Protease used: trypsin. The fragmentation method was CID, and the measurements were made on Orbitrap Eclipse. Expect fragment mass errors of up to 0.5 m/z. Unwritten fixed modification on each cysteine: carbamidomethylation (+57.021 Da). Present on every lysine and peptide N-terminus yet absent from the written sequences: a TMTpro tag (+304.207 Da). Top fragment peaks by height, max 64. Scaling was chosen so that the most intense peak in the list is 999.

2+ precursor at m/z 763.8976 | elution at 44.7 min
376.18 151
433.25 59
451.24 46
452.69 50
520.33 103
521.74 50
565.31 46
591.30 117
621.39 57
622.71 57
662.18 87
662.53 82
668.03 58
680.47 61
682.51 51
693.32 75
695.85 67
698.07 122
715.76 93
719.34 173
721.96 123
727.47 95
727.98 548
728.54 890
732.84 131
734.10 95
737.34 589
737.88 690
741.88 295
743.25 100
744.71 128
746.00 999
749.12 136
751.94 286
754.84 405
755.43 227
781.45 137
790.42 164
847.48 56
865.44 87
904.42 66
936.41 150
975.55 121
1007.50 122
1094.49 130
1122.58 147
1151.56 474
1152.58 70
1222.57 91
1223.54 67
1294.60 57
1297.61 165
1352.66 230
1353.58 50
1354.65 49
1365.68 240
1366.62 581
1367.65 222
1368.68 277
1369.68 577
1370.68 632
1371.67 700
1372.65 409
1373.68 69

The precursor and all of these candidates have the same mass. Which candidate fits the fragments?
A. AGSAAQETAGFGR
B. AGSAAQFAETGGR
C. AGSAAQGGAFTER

Candidate C. Count the b and y ions that match: 13 for A, 13 for B and 19 for C.

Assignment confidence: 99%
Explained peaks:
- b1, 376.18
- b2, 433.25
- b3, 520.33
- b4, 591.30
- y7-H2O, 719.34
- y7, 737.34
- parent-H2O^2+, 754.84
- b6, 790.42
- b7, 847.48
- y8, 865.44
- b8, 904.42
- y9, 936.41
- b9, 975.55
- y10, 1007.50
- y11, 1094.49
- b10, 1122.58
- y12, 1151.56
- y12 iso1, 1152.58
- b12, 1352.66
- b12 iso1, 1353.58